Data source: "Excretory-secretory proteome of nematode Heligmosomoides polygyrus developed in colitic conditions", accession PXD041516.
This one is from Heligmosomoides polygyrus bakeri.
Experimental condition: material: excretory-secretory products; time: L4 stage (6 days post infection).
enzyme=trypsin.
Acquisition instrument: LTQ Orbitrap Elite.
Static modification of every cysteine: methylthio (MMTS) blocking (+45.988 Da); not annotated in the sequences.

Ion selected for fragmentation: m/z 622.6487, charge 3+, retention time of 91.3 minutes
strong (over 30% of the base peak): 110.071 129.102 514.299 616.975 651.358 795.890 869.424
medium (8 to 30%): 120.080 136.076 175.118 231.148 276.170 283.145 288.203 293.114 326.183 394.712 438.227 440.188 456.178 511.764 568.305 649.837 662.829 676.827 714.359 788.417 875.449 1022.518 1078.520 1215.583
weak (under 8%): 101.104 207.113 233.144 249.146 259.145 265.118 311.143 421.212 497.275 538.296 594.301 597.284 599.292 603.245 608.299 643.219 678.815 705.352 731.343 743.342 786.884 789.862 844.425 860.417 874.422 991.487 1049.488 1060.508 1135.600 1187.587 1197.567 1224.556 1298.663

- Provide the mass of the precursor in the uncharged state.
  Multiplying (m/z − 1.00728) by 3 gives a neutral mass of 1864.924 Da.

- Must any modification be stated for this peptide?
  Modifications to report: none.

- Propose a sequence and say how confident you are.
  KFYEYLFSHHPELR [secure]

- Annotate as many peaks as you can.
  {"y1": 175.118, "y2": 288.203, "y4": 514.299, "y5": 651.358, "y5^2": 326.183, "y6": 788.417, "y6^2": 394.712, "y7": 875.449, "y7^2": 438.227, "y8": 1022.518, "y8^2": 511.764, "y9": 1135.600, "y9^2": 568.305, "y10": 1298.663, "y10^2": 649.837, "y11^2": 714.359, "y12^2": 795.890, "y13^2": 869.424, "b2": 276.170, "b5": 731.343, "b6": 844.425, "b7": 991.487, "b8": 1078.520, "b9": 1215.583, "b9^2": 608.299, "b10^2": 676.827, "y4-17": 497.275, "y11-18^2": 705.352, "y12-18^2": 786.884, "y13-18^2": 860.417, "b2-17": 259.145, "b8-18": 1060.508, "b9-18": 1197.567, "b9-18^2": 599.292, "a9": 1187.587, "parent-17^3": 616.975, "int(YE-28)": 265.118, "int(YE)": 293.114, "int(YEY)": 456.178, "int(FYEY)": 603.245, "immonium H": 110.071, "immonium F": 120.080, "immonium Y": 136.076}

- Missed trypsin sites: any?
  Uncut after K1; total 1.

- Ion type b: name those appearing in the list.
  b2, b5, b6, b7, b8, b9 and b10.